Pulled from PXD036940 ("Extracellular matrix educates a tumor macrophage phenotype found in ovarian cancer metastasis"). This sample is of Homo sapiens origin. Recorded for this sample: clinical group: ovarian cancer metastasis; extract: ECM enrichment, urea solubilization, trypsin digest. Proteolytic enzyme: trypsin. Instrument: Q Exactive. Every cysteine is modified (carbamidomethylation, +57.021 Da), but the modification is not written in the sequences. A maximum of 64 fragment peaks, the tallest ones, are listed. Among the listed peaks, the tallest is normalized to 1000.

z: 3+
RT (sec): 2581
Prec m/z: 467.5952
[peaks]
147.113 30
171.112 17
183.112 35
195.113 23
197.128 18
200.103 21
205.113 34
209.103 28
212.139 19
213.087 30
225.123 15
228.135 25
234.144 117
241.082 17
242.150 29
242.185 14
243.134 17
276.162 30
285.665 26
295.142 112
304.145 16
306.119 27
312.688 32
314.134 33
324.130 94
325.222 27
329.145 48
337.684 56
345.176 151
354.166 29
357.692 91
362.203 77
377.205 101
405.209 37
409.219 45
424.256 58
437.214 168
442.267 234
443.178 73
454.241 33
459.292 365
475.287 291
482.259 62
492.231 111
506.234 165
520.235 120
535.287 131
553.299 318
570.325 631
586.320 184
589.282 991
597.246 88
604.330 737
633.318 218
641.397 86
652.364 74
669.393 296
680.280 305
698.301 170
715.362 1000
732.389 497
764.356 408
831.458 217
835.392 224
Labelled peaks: 147.11 -> y1 | 200.10 -> int AQ | 225.12 -> int LE-H2O | 228.14 -> int QV | 234.14 -> y2 | 242.15 -> int LQ | 242.19 -> b2 | 243.13 -> int LE | 285.67 -> b5++ | 329.15 -> int EAQ | 345.18 -> y3-NH3 | 357.69 -> y6-H2O++ | 362.20 -> y3 | 424.26 -> b4-H2O | 442.27 -> b4 | 475.29 -> y4 | 553.30 -> b5-NH3 | 570.33 -> b5 | 586.32 -> y5-H2O | 604.33 -> y5 | 641.40 -> a6 | 652.36 -> b6-NH3 | 669.39 -> b6 | 715.36 -> y6-NH3 | 732.39 -> y6 | 831.46 -> y7
Candidates:
  KLEAQVQELQSK | confident
Theoretical neutral mass: 1399.7671 Da
Explained intensity: 54%
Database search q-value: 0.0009
Protein: Myosin-11 (MYH11, P35749)
Species: Homo sapiens
Observed mass: 1399.764 Da
Residues the ladder does not order: K1-L2, E3-A4